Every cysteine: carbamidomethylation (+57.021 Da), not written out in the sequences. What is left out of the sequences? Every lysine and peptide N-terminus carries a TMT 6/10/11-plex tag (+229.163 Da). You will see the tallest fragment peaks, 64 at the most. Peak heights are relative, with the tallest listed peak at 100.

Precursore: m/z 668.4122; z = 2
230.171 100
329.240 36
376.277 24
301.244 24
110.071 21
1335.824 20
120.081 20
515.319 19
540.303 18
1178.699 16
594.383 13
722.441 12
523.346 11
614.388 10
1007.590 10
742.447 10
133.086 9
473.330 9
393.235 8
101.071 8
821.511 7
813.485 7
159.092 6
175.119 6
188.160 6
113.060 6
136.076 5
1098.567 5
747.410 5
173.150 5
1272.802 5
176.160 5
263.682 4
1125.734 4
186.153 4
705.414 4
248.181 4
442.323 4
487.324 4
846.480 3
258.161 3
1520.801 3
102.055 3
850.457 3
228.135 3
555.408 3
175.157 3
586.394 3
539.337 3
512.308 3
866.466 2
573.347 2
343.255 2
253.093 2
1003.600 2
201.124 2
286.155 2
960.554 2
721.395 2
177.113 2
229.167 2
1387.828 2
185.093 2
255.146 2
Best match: VWVQAFK
Certainty: near certain
Lower-ranked matches: none close
Formula: C60[13C]8H104N12[15N]2O13
Monoisotopic mass: 1334.8116 Da
Cleavages seen: 6 of 6
Protein: Lysosome-associated membrane glycoprotein 1 (LAMP1, P11279)
Location: 357-363
Species: Homo sapiens
Precursor neutral mass: 1334.810 Da
Peak identities: whole tag at 230.171, b1 at 329.240, y1 at 376.277, a1 at 301.244, prec at 1335.824, imm(F) at 120.081, b2 at 515.319, y3 at 594.383, y4 at 722.441, y2 at 523.346, b3 at 614.388, y6 at 1007.590, b4 at 742.447, imm(Q) at 101.071, y5 at 821.511, b5 at 813.485, imm(W) at 159.092, y4-NH3 at 705.414, a2 at 487.324, a3 at 586.394, b6 at 960.554

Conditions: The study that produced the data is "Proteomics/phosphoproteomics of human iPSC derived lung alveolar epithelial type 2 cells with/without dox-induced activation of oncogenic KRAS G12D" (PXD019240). organism=Homo sapiens. Experimental condition: strain: iPSC line with NKX2-1 GFP and SFTPC tdTomato reporters; material: iPSC-derived alveolar epithelial type 2 cells; genotype: doxycycline-inducible KRAS G12D in AAVS1; extract: whole proteome; tmt mix: doxycycline vs vehicle. The protease here was trypsin. Instrument of acquisition: Q Exactive HF-X. The peak lists were processed by MaxQuant, which moves fragments of known charge to their 1+ m/z.